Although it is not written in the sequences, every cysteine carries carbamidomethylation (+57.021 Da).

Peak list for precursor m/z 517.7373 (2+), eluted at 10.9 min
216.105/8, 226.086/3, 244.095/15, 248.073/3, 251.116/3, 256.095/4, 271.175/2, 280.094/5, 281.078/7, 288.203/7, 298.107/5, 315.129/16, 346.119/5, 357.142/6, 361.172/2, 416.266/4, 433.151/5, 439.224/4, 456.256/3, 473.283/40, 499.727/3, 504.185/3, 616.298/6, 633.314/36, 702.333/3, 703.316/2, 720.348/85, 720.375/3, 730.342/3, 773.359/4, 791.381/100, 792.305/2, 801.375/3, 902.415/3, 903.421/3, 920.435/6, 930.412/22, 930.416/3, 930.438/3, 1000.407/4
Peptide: unassigned

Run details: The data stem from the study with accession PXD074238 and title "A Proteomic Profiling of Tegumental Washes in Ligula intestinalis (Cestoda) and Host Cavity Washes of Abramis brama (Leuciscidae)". Experimental condition: extract: PBS wash with protease inhibitors. Proteolytic enzyme: trypsin. MS used: timsTOF Pro.